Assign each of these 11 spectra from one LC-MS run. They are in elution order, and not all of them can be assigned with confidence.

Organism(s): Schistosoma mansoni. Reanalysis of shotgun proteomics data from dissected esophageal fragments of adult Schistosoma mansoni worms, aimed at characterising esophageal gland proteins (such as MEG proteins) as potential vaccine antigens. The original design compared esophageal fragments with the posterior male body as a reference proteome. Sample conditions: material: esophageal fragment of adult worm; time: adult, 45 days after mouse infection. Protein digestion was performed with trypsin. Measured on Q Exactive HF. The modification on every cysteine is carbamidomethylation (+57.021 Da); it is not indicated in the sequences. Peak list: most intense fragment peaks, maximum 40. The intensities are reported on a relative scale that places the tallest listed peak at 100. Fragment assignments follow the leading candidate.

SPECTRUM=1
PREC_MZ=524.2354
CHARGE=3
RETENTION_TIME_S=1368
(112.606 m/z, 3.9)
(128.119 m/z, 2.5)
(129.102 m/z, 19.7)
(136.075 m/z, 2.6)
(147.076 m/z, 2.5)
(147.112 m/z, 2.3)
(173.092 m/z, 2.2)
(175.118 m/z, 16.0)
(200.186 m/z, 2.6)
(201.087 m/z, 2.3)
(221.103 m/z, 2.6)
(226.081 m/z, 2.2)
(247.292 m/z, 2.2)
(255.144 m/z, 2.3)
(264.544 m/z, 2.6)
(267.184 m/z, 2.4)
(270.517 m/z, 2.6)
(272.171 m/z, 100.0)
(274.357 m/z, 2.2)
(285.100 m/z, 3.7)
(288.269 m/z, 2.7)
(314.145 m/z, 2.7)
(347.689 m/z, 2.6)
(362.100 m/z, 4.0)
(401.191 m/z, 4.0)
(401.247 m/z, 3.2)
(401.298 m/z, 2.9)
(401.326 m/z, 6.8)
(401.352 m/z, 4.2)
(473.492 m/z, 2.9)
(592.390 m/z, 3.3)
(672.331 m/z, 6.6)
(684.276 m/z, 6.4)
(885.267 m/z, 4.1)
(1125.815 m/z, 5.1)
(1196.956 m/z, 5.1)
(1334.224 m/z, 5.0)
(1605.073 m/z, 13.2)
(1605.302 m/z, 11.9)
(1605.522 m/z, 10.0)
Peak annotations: 272.171 [y2], 175.118 [y1], 672.331 [y6], 684.276 [b6], 285.100 [b2], 221.103 [b4^2], 255.144 [y2-NH3]
Proposed peptide: M[Oxidation]HGVNENTGEVDPR (confidence 0.90)
Modifications: oxidation on M1 | Chemical formula: C62H99N21O25S

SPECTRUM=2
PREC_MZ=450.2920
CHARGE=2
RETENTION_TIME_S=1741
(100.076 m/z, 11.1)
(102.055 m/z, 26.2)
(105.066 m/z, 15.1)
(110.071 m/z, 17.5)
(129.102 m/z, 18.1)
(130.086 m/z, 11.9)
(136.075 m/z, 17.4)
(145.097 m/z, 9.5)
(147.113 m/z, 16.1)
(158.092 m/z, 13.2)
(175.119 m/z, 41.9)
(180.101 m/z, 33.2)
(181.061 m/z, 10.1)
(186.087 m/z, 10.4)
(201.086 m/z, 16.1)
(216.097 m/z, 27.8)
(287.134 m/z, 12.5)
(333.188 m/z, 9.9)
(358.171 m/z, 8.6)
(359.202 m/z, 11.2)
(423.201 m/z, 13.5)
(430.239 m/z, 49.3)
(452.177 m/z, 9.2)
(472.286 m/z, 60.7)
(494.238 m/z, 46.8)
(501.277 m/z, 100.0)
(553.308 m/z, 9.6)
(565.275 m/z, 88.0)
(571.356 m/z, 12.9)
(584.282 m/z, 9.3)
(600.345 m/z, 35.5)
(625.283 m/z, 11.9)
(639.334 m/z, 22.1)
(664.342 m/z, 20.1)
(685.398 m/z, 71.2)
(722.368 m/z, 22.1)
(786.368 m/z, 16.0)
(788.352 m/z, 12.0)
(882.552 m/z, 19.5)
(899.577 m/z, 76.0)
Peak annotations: 899.577 [precursor], 175.119 [y1], 158.092 [y1-NH3]
Proposed peptide: RIQTIIR (confidence 0.55); alternatively other (confidence 0.45)
Another precursor seems to contribute: ATNAEAEVAAM[Oxidation]TR/3 at m/z 450.88, with 287.134 [b3], 358.171 [b4], 423.201 [y3], 494.238 [y4], 565.275 [y5], 664.342 [y6], 786.368 [b8]

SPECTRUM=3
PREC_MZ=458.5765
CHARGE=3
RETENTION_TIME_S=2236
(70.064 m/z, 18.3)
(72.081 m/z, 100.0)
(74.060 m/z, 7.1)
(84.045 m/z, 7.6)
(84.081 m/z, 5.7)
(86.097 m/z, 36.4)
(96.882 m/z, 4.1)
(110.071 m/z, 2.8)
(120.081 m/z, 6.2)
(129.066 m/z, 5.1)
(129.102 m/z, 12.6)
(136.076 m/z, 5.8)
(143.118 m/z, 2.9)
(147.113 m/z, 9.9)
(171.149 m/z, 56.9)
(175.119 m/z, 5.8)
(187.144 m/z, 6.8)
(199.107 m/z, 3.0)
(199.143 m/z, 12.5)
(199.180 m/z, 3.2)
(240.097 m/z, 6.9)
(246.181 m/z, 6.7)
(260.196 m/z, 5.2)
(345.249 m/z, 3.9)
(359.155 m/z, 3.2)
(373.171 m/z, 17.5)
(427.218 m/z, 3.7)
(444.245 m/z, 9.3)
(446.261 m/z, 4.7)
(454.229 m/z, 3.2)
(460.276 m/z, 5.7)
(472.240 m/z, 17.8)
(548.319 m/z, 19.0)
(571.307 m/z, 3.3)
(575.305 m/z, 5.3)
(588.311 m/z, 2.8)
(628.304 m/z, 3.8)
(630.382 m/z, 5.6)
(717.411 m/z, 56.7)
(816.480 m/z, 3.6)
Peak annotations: 86.097 [imm. L/I], 548.319 [y4], 70.064 [imm. P], 84.045 [imm. E-H2O], 74.060 [a1], 175.119 [y1], 136.076 [imm. Y], 199.107 [b2], 588.311 [y9^2]
Proposed peptide: TPENLRDPLYR (confidence 0.90)
Modifications: none | Chemical formula: C60H96N18O19
Another precursor seems to contribute: VVSGIDVVK/2 at m/z 458.28, with 147.113 [y1], 199.143 [b2], 246.181 [y2], 345.249 [y3], 460.276 [y4], 571.307 [b6], 630.382 [y6], 717.411 [y7], 816.480 [y8]

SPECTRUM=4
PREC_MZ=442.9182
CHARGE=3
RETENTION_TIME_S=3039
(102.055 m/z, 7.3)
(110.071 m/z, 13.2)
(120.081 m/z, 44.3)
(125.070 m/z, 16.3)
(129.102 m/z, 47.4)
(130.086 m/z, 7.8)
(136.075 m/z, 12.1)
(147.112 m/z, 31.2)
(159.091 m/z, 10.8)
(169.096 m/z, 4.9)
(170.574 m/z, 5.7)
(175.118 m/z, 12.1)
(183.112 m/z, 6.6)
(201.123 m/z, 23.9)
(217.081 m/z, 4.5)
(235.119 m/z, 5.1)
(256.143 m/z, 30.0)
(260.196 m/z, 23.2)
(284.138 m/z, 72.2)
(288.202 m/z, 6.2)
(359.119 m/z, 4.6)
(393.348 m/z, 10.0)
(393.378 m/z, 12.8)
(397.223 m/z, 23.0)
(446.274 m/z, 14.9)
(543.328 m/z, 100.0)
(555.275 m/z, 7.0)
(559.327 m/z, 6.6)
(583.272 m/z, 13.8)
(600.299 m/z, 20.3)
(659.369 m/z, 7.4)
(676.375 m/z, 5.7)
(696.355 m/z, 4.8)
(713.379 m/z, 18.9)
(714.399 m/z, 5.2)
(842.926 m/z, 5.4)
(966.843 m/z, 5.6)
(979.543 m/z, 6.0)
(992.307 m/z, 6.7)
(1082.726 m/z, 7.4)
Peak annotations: 543.328 [y4], 129.102 [y1-H2O], 147.112 [y1], 260.196 [y2], 397.223 [int PWL], 600.299 [b5], 713.379 [b6], 446.274 [y3], 583.272 [b5-NH3], 159.091 [imm. W], 130.086 [y1-NH3], 102.055 [imm. E], 235.119 [b4-NH3^2], 696.355 [b6-NH3], 359.119 [int DEN]
Proposed peptide: LKDENLAPWLK (confidence 0.99)
Modifications: none | Chemical formula: C62H99N15O17

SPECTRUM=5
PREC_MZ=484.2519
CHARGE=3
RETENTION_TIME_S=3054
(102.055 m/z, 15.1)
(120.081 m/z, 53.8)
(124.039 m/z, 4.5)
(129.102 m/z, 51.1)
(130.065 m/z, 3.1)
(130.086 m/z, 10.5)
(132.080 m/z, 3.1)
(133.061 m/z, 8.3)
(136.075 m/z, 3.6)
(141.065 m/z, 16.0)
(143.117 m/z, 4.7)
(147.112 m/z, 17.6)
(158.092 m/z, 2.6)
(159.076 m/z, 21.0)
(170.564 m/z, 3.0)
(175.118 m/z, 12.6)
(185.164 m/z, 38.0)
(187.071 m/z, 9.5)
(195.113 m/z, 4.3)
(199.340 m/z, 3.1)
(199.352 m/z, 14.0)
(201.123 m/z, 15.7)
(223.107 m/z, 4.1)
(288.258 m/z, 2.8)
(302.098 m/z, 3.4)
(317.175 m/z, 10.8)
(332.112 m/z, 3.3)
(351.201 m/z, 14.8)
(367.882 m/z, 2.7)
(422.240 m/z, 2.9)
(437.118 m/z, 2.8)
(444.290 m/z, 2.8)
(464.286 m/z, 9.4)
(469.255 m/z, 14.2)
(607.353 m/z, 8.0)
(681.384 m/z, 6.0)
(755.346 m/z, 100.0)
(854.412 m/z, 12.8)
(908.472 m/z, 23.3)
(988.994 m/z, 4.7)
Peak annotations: 120.081 [imm. F], 129.102 [y1-H2O], 908.472 [y8], 159.076 [a2], 147.112 [y1], 102.055 [imm. E], 351.201 [y3], 130.086 [y1-NH3], 187.071 [b2], 464.286 [y4], 302.098 [b3]
Proposed peptide: GEDLKSEDILGFK (confidence 0.99)
Modifications: none | Chemical formula: C64H103N15O23

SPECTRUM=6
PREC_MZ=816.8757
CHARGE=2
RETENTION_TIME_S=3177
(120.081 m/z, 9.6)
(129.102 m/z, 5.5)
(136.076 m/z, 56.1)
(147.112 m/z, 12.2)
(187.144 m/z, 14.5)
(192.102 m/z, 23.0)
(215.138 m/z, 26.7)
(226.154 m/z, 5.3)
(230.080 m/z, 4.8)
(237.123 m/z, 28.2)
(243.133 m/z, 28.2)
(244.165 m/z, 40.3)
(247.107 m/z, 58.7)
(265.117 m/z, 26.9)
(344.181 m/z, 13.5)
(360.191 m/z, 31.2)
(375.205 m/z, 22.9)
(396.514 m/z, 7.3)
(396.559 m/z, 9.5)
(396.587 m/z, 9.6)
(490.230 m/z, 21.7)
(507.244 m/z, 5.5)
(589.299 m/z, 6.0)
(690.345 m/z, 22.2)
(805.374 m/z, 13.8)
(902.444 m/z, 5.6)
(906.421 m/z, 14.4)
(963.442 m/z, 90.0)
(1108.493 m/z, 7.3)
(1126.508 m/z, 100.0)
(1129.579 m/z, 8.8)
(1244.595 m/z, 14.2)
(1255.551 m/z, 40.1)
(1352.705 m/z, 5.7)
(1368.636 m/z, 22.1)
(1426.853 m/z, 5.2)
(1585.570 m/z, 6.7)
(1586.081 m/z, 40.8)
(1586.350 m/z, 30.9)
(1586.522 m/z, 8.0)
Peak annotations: 1126.508 [y10], 963.442 [y9], 247.107 [b2-H2O], 136.076 [imm. Y], 244.165 [y2], 1255.551 [y11], 360.191 [b3-H2O], 243.133 [int LE], 237.123 [a2], 265.117 [b2], 215.138 [int TL], 375.205 [y3], 690.345 [y6], 1368.636 [y12], 490.230 [y4], 187.144 [int TL-CO], 906.421 [y8], 805.374 [y7], 344.181 [int TLE], 147.112 [y1], 1108.493 [y10-H2O], 589.299 [y5], 129.102 [y1-H2O], 507.244 [b4], 226.154 [y2-H2O]
Proposed peptide: YTLEYGTDTVDMPK (confidence 0.99)
Modifications: none | Chemical formula: C72H109N15O26S

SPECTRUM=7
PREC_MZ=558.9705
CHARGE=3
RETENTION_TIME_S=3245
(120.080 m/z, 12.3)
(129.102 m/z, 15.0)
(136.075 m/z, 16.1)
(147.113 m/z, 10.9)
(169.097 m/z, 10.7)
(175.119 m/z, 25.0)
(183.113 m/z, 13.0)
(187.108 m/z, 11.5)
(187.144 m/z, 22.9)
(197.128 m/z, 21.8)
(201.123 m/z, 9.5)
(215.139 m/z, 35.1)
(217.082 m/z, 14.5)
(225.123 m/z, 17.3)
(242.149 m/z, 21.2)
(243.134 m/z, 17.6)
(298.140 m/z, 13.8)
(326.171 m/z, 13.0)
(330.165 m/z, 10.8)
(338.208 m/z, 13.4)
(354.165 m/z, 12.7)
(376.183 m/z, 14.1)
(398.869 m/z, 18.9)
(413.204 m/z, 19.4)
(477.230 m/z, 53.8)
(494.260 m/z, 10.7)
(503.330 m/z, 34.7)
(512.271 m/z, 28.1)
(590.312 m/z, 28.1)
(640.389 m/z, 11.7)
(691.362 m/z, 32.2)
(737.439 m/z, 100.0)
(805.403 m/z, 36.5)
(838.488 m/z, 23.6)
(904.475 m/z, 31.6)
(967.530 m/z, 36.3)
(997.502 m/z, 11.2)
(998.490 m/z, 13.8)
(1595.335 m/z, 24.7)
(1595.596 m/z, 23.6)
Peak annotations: 477.230 [y4], 805.403 [y7], 691.362 [y6], 904.475 [y8], 512.271 [b5-H2O], 590.312 [y5], 129.102 [y1-H2O], 376.183 [y3], 298.140 [b3-H2O], 187.108 [b2], 147.113 [y1], 330.165 [int SEL], 169.097 [b2-H2O]
Proposed peptide: VSELTIQVNTLTNDK (confidence 0.90)
Modifications: none | Chemical formula: C71H123N19O27

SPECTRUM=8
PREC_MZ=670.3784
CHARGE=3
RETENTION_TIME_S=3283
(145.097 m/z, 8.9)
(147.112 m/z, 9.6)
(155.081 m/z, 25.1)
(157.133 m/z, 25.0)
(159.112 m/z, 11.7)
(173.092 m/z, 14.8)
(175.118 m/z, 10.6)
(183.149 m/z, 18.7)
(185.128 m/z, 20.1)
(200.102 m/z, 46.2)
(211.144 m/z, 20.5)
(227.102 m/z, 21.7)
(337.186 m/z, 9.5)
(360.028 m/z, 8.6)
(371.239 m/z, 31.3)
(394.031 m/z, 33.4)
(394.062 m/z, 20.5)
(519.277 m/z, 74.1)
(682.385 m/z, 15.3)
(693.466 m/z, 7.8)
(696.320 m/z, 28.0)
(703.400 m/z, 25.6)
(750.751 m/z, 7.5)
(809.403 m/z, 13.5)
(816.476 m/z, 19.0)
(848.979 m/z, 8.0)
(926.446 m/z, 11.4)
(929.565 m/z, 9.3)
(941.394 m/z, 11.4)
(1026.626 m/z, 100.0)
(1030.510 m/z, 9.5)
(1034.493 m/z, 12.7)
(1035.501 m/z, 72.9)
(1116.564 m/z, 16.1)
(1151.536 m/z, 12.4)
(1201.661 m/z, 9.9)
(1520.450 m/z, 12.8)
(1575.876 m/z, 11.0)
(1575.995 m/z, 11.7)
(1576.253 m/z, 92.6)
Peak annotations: 1026.626 [y10], 519.277 [y5], 200.102 [b3], 703.400 [y7], 816.476 [y8], 147.112 [y1], 929.565 [y9], 848.979 [y17^2]
Proposed peptide: GAAIAEDGLGKPIIALPSSTK (confidence 0.90)
Modifications: none | Chemical formula: C89H153N23O29

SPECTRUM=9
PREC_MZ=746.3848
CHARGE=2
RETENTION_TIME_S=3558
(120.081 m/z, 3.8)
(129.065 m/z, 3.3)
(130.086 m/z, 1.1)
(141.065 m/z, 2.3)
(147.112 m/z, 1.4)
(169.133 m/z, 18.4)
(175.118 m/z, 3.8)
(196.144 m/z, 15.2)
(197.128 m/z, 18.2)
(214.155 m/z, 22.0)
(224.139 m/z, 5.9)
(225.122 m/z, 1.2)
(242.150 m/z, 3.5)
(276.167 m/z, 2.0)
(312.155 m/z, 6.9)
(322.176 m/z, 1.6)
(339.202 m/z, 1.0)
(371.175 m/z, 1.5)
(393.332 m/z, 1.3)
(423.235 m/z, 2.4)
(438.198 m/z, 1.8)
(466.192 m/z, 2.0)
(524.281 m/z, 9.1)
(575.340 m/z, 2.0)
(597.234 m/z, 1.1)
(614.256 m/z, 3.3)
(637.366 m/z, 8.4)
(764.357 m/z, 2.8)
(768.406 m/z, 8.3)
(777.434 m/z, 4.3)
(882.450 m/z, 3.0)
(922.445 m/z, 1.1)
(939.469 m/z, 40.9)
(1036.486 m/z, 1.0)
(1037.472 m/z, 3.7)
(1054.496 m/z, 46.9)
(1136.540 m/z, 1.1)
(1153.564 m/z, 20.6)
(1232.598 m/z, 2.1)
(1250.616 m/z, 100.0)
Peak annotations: 1250.616 [y11], 1054.496 [y9], 939.469 [y8], 214.155 [a2], 1153.564 [y10], 169.133 [int PV-CO], 197.128 [int PV], 524.281 [y4], 637.366 [y5], 768.406 [y6], 312.155 [int PVD], 224.139 [b2-H2O], 175.118 [y1], 120.081 [imm. F], 1037.472 [y9-NH3], 242.150 [b2], 614.256 [int PVDGNM], 882.450 [y7], 423.235 [y3], 1232.598 [y11-H2O], 276.167 [y2], 322.176 [b3-NH3], 225.122 [b2-NH3], 1136.540 [y10-NH3], 922.445 [y8-NH3], 1036.486 [y9-H2O], 339.202 [b3]
Proposed peptide: QLPVDGNMITFTR (confidence 0.99)
Modifications: none | Chemical formula: C65H106N18O20S

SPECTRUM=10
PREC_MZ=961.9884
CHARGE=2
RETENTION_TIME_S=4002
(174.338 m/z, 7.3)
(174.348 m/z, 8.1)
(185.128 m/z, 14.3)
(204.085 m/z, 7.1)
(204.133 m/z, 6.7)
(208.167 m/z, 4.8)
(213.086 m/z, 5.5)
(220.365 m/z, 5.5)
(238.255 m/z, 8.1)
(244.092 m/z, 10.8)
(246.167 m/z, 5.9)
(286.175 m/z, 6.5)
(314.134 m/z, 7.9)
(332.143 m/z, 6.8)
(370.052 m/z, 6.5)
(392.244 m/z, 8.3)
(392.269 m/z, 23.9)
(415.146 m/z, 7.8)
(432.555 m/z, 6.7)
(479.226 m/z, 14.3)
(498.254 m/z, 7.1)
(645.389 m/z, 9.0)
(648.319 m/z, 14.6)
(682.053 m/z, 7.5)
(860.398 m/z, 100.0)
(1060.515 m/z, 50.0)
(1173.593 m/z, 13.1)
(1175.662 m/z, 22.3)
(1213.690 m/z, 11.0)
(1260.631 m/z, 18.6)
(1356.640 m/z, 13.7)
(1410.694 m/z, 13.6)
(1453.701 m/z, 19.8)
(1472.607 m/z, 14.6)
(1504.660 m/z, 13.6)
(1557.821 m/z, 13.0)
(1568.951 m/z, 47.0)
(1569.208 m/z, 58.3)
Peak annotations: 860.398 [y8], 1060.515 [y10], 1260.631 [y12], 648.319 [y6], 185.128 [b2], 1173.593 [y11], 314.134 [int TET-H2O], 415.146 [int PDSD], 498.254 [b5-H2O], 332.143 [int TET], 204.133 [y2], 286.175 [b3]
Proposed peptide: LATETFSLSLPDSDIEGK (confidence 0.90)
Modifications: none | Chemical formula: C84H135N19O32

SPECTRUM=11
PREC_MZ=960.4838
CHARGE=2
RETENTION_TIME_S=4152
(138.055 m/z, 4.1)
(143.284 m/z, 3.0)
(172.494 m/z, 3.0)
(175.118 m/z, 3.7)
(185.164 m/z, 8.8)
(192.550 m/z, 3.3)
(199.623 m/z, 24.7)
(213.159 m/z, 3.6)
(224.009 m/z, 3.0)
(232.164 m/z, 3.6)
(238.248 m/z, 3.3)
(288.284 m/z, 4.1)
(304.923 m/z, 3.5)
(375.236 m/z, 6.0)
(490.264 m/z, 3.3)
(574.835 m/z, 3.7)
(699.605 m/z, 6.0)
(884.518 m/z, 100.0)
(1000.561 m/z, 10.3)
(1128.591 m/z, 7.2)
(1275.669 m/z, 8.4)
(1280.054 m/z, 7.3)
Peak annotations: 884.518 [y8], 185.164 [a2], 1275.669 [y11], 1128.591 [y10], 375.236 [y3], 175.118 [y1], 213.159 [b2], 490.264 [y4]
Proposed peptide: LVSDETFEDPAILDISR (confidence 0.90)
Modifications: none | Chemical formula: C84H134N20O31